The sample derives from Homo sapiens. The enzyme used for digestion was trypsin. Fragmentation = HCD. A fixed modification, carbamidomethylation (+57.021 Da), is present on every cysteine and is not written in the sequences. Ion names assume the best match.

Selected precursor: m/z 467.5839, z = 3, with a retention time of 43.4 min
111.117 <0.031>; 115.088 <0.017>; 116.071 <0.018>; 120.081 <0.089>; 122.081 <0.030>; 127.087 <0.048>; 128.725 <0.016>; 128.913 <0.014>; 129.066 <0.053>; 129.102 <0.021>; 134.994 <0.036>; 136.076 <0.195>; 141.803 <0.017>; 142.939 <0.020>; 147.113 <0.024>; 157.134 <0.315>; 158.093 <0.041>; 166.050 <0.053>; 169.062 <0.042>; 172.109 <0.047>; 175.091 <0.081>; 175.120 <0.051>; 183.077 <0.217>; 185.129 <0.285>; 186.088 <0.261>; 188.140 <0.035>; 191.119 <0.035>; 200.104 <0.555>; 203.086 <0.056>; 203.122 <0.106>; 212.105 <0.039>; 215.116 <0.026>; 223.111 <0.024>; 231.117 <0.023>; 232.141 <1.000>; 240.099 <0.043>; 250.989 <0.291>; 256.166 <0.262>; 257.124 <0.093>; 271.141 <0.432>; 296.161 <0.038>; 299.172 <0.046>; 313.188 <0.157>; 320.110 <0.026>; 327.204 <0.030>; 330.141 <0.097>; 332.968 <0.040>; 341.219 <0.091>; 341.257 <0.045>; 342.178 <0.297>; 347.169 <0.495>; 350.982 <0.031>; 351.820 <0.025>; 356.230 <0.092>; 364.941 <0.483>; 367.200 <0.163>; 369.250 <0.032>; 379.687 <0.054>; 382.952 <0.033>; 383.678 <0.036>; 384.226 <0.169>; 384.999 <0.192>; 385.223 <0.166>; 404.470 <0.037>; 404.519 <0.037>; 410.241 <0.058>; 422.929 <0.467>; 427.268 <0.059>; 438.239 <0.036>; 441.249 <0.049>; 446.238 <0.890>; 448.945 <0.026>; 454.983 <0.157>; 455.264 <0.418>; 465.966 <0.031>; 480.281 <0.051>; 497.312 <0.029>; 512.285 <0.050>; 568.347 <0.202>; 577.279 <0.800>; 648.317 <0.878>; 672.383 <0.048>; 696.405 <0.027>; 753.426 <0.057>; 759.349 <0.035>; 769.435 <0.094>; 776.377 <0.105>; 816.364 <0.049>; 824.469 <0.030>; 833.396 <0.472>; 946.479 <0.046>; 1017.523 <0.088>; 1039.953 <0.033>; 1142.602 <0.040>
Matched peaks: y2 232.141 | y4 446.238 | y6 648.317 | y5 577.279 | b2 200.104 | y3 347.169 | y8 833.396 | b3 271.141 | b5 455.264 | int(AI-CO) 157.134 | int(AI) 185.129 | int(AIA) 256.166 | int(GQ) 186.088 | b2-NH3 183.077 | b6 568.347 | b4 384.226 | b4-NH3 367.200 | int(QAI) 313.188 | int(MV-CO) 203.122 | y7 776.377 | y3-NH3 330.141 | int(GQA) 257.124 | a4 356.230 | y10 1017.523 | int(AM-CO) 175.091 | a5 427.268 | b8 753.426 | int(AM) 203.086 | y7-H2O^2+ 379.687 | y1 175.120 | y8-NH3 816.364 | a2 172.109 | int(IGQ) 299.172 | y9 946.479 | y1-NH3 158.093 | b5-NH3 438.239 | y7-NH3 759.349 | int(AIAI) 369.250 | b9 824.469 | y2-NH3 215.116 | int(MV) 231.117
Best hit: AQAIAIGQAMVDGR, probability 99%
Modified residues: none; Formula: C58H101N19O19S; Explained intensity: 70%; Source protein: 1-phosphatidylinositol 3-phosphate 5-kinase (PIKFYVE, Q9Y2I7); Measured neutral mass: 1399.730 Da; Order not shown by the fragments: A1-Q2